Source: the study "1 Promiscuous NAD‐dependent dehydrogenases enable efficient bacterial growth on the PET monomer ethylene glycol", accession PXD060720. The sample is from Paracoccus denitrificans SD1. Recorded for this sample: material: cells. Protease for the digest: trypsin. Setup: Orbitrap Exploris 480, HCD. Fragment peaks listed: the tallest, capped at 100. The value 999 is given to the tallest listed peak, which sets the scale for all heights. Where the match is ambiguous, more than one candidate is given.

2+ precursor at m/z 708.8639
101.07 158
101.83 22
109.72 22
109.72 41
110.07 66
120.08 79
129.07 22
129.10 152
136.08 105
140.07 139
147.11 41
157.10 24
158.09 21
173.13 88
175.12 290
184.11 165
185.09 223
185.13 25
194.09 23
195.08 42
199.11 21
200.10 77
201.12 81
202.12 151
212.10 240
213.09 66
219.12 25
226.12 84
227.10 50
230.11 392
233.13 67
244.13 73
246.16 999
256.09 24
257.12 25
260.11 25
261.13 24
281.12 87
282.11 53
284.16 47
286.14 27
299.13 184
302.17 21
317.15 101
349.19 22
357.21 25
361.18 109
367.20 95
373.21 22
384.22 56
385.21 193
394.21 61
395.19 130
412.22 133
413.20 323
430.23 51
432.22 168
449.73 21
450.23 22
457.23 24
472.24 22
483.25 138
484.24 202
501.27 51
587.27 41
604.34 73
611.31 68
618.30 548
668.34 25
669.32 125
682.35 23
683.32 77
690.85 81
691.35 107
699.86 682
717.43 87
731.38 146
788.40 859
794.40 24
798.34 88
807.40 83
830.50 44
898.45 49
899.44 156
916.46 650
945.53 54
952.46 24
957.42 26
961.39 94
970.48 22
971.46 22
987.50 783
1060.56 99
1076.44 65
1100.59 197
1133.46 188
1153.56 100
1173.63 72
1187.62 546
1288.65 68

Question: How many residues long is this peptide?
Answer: 13 residues.

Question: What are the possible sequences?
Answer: QTSLAQGIWADAR
Posterior probability: 0.99

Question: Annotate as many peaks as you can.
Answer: 101.07 (a1); 158.09 (y1-NH3); 173.13 (internal SL-CO); 175.12 (y1); 185.13 (internal LA); 200.10 (internal AQ); 201.12 (internal SL); 202.12 (a2); 212.10 (b2-H2O); 213.09 (b2-NH3); 230.11 (b2); 246.16 (y2); 257.12 (internal AQG); 284.16 (internal TSL-H2O); 299.13 (b3-H2O); 302.17 (internal TSL); 317.15 (b3); 361.18 (y3); 373.21 (internal TSLA); 412.22 (b4-H2O); 413.20 (b4-NH3); 430.23 (b4); 432.22 (y4); 449.73 (y8-H2O++); 450.23 (y8-H2O++ iso1); 483.25 (b5-H2O); 484.24 (b5-NH3); 501.27 (b5); 611.31 (b6-H2O); 618.30 (y5); 668.34 (b7-H2O); 669.32 (b7-NH3); 699.86 (prec-H2O++); 731.38 (y6); 788.40 (y7); 898.45 (y8-H2O); 899.44 (y8-NH3); 916.46 (y8); 970.48 (y9-NH3); 987.50 (y9); 1100.59 (y10); 1153.56 (b11-H2O); 1187.62 (y11)

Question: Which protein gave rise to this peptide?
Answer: Metal-dependent carboxypeptidase (Pden_3700, A1B8C3), residues 102 to 114.

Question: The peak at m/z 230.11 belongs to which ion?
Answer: mz=230.11; ion=b2; description=the first 2 residues (QT), charge 1+

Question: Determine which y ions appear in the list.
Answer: y1, y2, y3, y4, y5, y6, y7, y8, y9, y10 and y11.